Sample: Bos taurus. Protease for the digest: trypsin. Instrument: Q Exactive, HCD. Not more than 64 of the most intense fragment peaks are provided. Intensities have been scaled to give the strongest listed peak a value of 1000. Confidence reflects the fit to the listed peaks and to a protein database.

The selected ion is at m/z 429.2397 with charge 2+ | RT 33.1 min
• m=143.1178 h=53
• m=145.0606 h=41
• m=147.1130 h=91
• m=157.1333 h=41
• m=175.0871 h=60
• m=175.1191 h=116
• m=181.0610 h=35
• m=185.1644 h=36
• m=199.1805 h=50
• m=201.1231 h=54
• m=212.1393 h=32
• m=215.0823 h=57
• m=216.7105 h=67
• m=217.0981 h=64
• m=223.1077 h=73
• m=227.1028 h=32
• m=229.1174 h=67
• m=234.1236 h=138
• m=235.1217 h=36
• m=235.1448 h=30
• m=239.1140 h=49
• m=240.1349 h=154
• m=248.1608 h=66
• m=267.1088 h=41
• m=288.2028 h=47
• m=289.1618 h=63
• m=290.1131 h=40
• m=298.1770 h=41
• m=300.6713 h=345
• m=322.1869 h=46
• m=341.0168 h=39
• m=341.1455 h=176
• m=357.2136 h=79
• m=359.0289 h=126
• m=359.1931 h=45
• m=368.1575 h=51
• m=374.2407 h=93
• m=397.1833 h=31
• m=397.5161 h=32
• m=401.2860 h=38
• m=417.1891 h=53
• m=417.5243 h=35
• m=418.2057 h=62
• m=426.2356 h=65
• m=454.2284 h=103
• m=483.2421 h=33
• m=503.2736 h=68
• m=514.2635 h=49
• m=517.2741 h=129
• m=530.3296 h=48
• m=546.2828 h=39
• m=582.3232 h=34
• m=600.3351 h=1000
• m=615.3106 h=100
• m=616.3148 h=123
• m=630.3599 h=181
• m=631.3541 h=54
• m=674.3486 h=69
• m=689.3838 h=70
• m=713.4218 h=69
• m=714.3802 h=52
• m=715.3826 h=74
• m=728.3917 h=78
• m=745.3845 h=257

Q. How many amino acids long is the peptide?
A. The peptide is 8 residues long.

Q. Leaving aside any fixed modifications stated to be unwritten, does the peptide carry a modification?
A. Negative.

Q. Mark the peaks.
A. y5 = 600.3351 | y5++ = 300.6713 | internal PEN = 341.1455 | b3-H2O = 240.1349 | internal LPEN = 454.2284 | y3 = 374.2407 | y1 = 147.1130 | y6++ = 357.2136 | y6 = 713.4218 | b2 = 145.0606 | internal SLP = 298.1770 | y5-H2O = 582.3232

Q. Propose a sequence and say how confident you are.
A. GSLPENLK
Estimated confidence: 0.98